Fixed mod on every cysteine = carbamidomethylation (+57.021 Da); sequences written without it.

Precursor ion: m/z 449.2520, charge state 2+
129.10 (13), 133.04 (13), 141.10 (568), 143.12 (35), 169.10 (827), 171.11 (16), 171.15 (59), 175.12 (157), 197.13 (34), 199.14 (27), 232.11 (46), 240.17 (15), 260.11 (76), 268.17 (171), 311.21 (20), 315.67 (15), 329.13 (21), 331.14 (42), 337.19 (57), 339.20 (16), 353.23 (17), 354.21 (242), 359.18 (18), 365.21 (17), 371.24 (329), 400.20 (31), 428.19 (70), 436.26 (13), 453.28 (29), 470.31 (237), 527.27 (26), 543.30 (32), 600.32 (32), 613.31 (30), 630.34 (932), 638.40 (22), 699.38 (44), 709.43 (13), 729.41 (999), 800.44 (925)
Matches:
1. PAVCVPVR	0.99
Molecular formula: C39H68N12O10S | Monoisotopic mass: 896.4902 Da
Matched peaks:
* 175.12 = y1
* 371.24 = y3
* 470.31 = y4
* 630.34 = y5
* 315.67 = y5^2+
* 729.41 = y6
* 365.21 = y6^2+
* 800.44 = y7
* 169.10 = b2
* 268.17 = b3
* 428.19 = b4
* 527.27 = b5
* 353.23 = y3-18
* 354.21 = y3-17
* 453.28 = y4-17
* 613.31 = y5-17
* 141.10 = a2
* 240.17 = a3
* 400.20 = a4
* 143.12 = internal AV-28
* 171.11 = internal AV
* 197.13 = internal VP
* 232.11 = internal VC-28
* 260.11 = internal VC
* 331.14 = internal AVC
* 359.18 = internal VCV
* 133.04 = imm C(cam)

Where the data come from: Sample conditions: run type: standard. Precursors were fragmented using HCD. No biological sample was used; the peptides were synthesised.